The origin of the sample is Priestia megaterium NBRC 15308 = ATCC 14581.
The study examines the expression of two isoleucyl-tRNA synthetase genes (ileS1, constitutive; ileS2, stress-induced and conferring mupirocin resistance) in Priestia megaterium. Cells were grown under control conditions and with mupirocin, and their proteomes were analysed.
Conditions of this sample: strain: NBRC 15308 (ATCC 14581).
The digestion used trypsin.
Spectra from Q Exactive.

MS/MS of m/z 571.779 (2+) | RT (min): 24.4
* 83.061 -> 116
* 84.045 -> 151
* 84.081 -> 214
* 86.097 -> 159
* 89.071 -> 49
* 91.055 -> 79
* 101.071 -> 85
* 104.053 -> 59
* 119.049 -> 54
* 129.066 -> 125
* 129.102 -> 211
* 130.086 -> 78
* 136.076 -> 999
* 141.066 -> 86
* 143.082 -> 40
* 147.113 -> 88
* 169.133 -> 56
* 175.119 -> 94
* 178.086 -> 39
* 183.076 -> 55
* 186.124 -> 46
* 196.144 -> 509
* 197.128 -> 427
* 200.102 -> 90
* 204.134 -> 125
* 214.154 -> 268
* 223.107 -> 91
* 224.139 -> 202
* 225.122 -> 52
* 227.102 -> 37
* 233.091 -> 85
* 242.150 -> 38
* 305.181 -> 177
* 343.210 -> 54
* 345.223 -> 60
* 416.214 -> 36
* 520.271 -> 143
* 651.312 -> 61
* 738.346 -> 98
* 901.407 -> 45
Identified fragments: y1 +K = 147.11, y2 +G = 204.13, y3 +T = 305.18, y5 +SQ = 520.27, y6 +M = 651.31, y7 +S = 738.35, y8 +Y = 901.41, b2 +QL = 242.15, y1-H2O = 129.10, y1-NH3 = 130.09, y2-H2O = 186.12, y4-NH3 = 416.21, b2-H2O = 224.14, b2-NH3 = 225.12, a1 = 101.07, a2 = 214.15, immonium Q-NH3 = 84.05, immonium K-NH3 = 84.08, immonium L/I = 86.10, immonium M = 104.05, immonium Y = 136.08
Possible peptides:
1) QLYSMSQTGK (near certain)
PTMs: none
Calculated mass: 1141.5438 Da
Share of listed intensity explained: 61%
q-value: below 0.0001
From protein: Pseudouridine synthase (rluB, A0A0B6AHG8)
Protein positions: 232-241
Species: Priestia megaterium
Order not shown by the fragments: Q1-L2, S6-Q7